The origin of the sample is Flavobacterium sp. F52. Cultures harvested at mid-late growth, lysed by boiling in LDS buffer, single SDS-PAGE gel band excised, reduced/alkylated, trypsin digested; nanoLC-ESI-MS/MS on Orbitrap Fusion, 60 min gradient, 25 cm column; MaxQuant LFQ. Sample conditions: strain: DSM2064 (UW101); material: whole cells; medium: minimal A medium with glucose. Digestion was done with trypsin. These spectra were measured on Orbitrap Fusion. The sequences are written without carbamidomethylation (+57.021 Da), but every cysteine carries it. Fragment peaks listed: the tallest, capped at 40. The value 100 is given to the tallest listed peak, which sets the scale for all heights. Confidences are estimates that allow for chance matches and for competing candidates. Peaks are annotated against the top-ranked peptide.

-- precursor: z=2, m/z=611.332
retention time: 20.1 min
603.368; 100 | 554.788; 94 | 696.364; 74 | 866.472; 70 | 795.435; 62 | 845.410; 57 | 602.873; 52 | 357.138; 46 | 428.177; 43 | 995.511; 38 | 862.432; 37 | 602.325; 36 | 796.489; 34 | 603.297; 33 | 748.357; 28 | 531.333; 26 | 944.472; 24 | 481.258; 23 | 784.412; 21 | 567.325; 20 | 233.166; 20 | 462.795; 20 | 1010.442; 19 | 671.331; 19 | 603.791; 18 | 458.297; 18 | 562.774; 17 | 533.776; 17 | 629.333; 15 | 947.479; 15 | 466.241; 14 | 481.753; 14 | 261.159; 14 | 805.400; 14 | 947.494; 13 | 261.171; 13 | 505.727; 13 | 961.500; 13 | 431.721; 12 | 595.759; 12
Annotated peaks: y4 = 531.333 | y7 +SED = 862.432 | y7^2 = 431.721 | y8 +V = 961.500 | y8^2 = 481.258 | y9^2 +F = 554.788 | b2 +LF = 261.159 | y5-NH3 = 629.333 | y7-NH3 = 845.410 | y8-NH3 = 944.472 | a2 = 233.166 | parent-H2O^2 = 602.325
ID: LFVSEDTVRR
ID confidence: fairly high, 90%
Molecular formula: C53H88N16O17
Cleavages seen: 4 of 9
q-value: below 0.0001
Precursor neutral mass: 1220.649 Da